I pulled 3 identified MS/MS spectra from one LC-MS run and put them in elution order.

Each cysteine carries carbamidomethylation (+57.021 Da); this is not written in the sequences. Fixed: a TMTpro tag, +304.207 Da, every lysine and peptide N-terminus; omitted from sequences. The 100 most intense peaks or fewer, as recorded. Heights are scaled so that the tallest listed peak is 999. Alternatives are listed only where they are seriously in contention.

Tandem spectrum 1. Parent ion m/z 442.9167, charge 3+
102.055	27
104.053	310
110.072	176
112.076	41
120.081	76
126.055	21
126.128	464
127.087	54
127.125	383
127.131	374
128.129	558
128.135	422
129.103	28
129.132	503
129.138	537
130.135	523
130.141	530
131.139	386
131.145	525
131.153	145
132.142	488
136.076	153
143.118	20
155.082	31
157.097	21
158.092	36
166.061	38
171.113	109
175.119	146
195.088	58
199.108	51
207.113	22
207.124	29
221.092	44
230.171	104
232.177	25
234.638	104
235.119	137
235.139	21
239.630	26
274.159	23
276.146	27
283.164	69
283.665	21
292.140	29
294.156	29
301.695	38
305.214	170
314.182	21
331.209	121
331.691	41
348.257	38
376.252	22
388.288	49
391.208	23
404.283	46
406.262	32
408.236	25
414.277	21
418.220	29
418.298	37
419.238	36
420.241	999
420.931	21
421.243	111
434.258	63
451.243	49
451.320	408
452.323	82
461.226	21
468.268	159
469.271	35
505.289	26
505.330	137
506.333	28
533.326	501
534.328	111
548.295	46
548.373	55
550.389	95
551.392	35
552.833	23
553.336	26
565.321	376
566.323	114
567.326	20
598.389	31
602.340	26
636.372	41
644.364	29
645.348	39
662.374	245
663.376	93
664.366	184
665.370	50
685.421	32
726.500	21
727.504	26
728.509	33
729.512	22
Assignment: DIMPPHGVR as its M+1 isotope
How sure: 0.99
Chemical formula: C52[13C]7H97N15[15N]2O15S; Monoisotopic mass: 1324.7246 Da; Bonds covered: 7 of 8; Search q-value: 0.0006
Annotation: {"104.053": "imm. M", "110.072": "imm. H", "126.128": "tag reporter", "127.125": "tag reporter", "127.131": "tag reporter", "128.129": "tag reporter", "128.135": "tag reporter", "129.103": "int. GV-CO", "129.132": "tag reporter", "129.138": "tag reporter", "130.135": "tag reporter", "130.141": "tag reporter", "131.139": "tag reporter", "131.145": "tag reporter", "132.142": "tag reporter", "157.097": "int. GV", "158.092": "y1-NH3", "175.119": "y1", "195.088": "int. HG", "207.124": "int. PH-CO", "234.638": "y4 2+", "235.119": "int. PH", "235.139": "y4 2+ iso1", "283.164": "y5 2+", "283.665": "y5 2+ iso1", "292.140": "int. PHG", "294.156": "int. HGV", "305.214": "whole tag", "314.182": "y3-NH3", "331.209": "y3", "331.691": "y6 2+", "391.208": "int. PHGV", "420.241": "b1", "421.243": "b1 iso1", "451.243": "y4-NH3", "468.268": "y4", "469.271": "y4 iso1", "505.330": "a2", "506.333": "a2 iso1", "533.326": "b2", "534.328": "b2 iso1", "548.295": "y5-NH3", "565.321": "y5", "566.323": "y5 iso1", "567.326": "y5 iso2", "636.372": "a3", "645.348": "y6-NH3", "662.374": "y6", "663.376": "y6 iso1", "664.366": "b3", "665.370": "b3 iso1"}

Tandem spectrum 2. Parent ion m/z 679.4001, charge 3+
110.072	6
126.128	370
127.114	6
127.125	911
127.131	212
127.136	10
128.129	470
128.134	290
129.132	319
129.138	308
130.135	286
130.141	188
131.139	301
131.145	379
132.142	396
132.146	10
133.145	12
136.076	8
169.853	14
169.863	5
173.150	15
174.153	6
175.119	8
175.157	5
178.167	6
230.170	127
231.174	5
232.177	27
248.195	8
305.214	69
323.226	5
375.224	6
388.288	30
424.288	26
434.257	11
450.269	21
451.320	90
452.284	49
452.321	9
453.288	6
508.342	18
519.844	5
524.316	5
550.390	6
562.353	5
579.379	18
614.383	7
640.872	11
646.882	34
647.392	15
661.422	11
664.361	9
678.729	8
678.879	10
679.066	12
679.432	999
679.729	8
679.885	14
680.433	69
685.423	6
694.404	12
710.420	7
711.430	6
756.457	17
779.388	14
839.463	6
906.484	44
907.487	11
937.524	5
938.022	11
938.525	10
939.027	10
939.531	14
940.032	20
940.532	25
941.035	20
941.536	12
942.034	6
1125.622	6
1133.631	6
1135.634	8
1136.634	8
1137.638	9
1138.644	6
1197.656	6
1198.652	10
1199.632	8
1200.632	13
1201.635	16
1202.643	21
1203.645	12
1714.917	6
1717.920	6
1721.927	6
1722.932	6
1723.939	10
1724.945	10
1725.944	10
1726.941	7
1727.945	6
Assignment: EKELGN(+0.98)AAYK
How sure: 0.99
Chemical formula: C73[13C]21H153N15[15N]6O27; Monoisotopic mass: 2035.1771 Da; Mass error: +0.7 ppm; Bonds covered: 5 of 9; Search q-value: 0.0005
Annotation: {"126.128": "tag reporter", "127.125": "tag reporter", "127.131": "tag reporter", "127.136": "tag reporter", "128.129": "tag reporter", "128.134": "tag reporter", "129.132": "tag reporter", "129.138": "tag reporter", "130.135": "tag reporter", "130.141": "tag reporter", "131.139": "tag reporter", "131.145": "tag reporter", "132.142": "tag reporter", "132.146": "tag reporter", "133.145": "tag reporter", "136.076": "imm. Y", "305.214": "whole tag", "434.257": "b1", "451.320": "y1", "452.321": "y1 iso1", "614.383": "y2", "640.872": "b6 2+", "685.423": "y3", "756.457": "y4"}

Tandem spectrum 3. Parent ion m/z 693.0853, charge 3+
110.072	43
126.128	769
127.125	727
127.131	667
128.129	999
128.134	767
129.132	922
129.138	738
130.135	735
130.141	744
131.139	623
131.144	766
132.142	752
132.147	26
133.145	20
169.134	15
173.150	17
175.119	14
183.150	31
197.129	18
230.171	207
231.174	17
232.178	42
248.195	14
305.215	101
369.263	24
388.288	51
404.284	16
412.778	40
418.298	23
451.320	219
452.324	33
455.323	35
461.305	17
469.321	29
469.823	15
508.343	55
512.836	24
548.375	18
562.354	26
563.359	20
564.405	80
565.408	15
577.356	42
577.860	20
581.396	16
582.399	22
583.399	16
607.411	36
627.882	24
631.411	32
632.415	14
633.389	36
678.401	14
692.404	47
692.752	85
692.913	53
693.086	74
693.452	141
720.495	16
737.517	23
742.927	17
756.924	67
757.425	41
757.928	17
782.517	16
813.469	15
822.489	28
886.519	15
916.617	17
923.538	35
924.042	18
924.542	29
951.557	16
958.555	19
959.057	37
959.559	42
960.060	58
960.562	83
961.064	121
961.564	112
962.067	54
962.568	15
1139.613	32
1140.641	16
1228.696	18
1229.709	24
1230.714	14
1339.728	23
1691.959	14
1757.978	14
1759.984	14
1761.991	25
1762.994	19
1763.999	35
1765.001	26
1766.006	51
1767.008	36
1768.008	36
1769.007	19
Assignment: KSISETEELK as its M+1 isotope
How sure: 0.99
Chemical formula: C73[13C]21H161N15[15N]6O29; Monoisotopic mass: 2075.2296 Da; Bonds covered: 8 of 9; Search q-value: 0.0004
Annotation: {"126.128": "tag reporter", "127.125": "tag reporter", "127.131": "tag reporter", "128.129": "tag reporter", "128.134": "tag reporter", "129.132": "tag reporter", "129.138": "tag reporter", "130.135": "tag reporter", "130.141": "tag reporter", "131.139": "tag reporter", "131.144": "tag reporter", "132.142": "tag reporter", "132.147": "tag reporter", "133.145": "tag reporter", "305.215": "whole tag", "369.263": "b1 2+", "412.778": "b2 2+", "451.320": "y1", "452.324": "y1 iso1", "469.321": "b3 2+", "469.823": "b3 2+ iso1", "512.836": "b4 2+", "564.405": "y2", "565.408": "y2 iso1", "577.356": "b5 2+", "577.860": "b5 2+ iso1", "627.882": "b6 2+", "692.752": "precursor 3+", "693.086": "precursor 3+ iso1", "737.517": "b1", "756.924": "b8 2+", "757.425": "b8 2+ iso1", "757.928": "b8 2+ iso2", "813.469": "b9 2+", "822.489": "y4", "923.538": "y5", "924.542": "y5 iso1", "1139.613": "y7", "1339.728": "y9"}

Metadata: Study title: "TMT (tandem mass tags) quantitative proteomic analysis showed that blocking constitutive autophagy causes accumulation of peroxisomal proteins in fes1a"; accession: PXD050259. Species: Arabidopsis thaliana. Recorded for this sample: material: seedlings; medium: MS solid medium. The peptides come from proteins digested with trypsin. Note that the data were acquired on Q Exactive HF with HCD fragmentation.